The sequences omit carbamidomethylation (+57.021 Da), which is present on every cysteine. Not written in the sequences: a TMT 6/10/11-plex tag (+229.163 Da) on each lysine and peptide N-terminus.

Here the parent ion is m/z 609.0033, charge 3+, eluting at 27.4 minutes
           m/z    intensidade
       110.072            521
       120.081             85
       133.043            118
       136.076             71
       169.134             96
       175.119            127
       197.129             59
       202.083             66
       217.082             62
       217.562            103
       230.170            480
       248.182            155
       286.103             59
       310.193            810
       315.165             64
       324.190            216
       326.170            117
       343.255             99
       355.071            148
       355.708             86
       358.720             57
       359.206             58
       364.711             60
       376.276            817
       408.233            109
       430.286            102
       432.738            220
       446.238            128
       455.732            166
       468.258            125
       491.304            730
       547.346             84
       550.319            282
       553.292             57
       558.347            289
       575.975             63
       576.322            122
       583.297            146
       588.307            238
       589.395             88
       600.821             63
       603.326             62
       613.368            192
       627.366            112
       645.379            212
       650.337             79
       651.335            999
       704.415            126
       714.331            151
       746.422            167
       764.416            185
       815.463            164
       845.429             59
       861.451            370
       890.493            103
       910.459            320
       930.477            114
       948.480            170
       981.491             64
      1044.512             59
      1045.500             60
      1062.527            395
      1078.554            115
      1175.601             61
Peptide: VFHHNAWDNVK (prob. 99%)
Formula: C79[13C]8H127N21[15N]2O20
Precursor mass error: +2.4 ppm
Matched intensity: 24%
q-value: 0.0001
Protein's organism: Rattus norvegicus
Assignments:
* 376.276 = y(1)
* 110.072 = H immonium
* 230.170 = whole tag
* 432.738 = b(5)++
* 613.368 = b(3)
* 704.415 = y(4)
* 468.258 = b(6)++
* 890.493 = y(5)
* 589.395 = y(3)
* 120.081 = F immonium
* 603.326 = p-NH3+++
Further peaks fit a co-eluting peptide: LSQSTDSNLCDK, 3+, precursor 609.32. Ions: b(2) 430.286, y(2) 491.304, b(3) 558.347, b(4) 645.379, y(3) 651.335, b(5) 746.422, y(4) 764.416, b(6) 861.451, b(7) 948.480, b(8) 1062.527

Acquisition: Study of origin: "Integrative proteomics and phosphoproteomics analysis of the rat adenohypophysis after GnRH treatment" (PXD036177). Species of origin: Rattus norvegicus. The sample: material: adenohypophysis; multiplexed conditions: negative control and GnRH (gonadorelin) treated. Digest: trypsin. Instrument used: Q Exactive HF. Fragmentation used: HCD.